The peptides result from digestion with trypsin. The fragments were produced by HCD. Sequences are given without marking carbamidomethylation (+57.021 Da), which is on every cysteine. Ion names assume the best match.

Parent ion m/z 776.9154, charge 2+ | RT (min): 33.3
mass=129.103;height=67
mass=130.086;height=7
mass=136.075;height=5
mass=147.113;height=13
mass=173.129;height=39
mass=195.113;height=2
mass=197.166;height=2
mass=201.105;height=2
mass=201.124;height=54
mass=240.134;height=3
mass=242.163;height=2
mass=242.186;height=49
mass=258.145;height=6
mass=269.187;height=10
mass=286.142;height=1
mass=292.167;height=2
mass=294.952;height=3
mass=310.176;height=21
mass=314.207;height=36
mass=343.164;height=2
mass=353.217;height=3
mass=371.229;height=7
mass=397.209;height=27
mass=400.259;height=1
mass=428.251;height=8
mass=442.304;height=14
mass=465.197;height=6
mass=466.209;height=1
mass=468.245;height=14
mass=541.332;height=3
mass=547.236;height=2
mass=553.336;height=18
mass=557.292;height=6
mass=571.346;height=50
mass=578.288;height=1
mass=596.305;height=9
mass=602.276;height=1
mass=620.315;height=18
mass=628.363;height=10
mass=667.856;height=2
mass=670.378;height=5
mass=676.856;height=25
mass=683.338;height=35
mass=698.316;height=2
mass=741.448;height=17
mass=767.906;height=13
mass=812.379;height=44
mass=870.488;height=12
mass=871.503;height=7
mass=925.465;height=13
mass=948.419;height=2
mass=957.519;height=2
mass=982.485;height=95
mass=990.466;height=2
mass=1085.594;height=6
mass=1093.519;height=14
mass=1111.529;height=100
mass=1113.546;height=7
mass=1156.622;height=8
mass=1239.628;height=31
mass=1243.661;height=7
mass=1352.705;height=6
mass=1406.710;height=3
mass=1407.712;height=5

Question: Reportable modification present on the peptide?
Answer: Nope.

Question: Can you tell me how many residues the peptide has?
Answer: It has 14 residues.

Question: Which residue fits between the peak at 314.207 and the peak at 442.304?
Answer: Delta = 128.097; match: lysine (K) (residue mass 128.095).

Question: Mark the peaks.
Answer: y1 +K at 147.11, y2 +Y at 310.18, y3 +S at 397.21, y4 +A at 468.25, y5 +Q at 596.31, y6 +S at 683.34, y7 +E at 812.38, y8 +I at 925.47, y9 +G at 982.49, y10 +E at 1111.53, y11 +K at 1239.63, y11^2 at 620.32, y12 +I at 1352.71, y12^2 at 676.86, b2 +SI at 201.12, b3 +I at 314.21, b4 +K at 442.30, b5 +E at 571.35, b6 +G at 628.36, b7 +I at 741.45, b7^2 at 371.23, b8 +E at 870.49, b9 +S at 957.52, b10 +Q at 1085.59, b11 +A at 1156.62, b12 +S at 1243.66, b13 +Y at 1406.71, y1-H2O at 129.10, y1-NH3 at 130.09, y2-H2O at 292.17, y5-H2O at 578.29, y10-H2O at 1093.52, y12-H2O^2 at 667.86, b5-H2O at 553.34, a2 at 173.13, precursor-H2O^2 at 767.91, KE-H2O internal at 240.13, IK internal at 242.19, KE internal at 258.15, IKEG internal at 428.25, immonium Y at 136.08

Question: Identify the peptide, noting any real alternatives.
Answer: SIIKEGIESQASYK [secure]

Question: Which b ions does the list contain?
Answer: b2, b3, b4, b5, b6, b7, b8, b9, b10, b11, b12 and b13.

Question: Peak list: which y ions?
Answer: y1, y2, y3, y4, y5, y6, y7, y8, y9, y10, y11 and y12.

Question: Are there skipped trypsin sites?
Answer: Yes; the enzyme missed 1, after K4.

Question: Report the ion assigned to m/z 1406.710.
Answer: The ion b13 accounts for m/z 1406.710: the first 13 residues (SIIKEGIESQASY), charge 1+.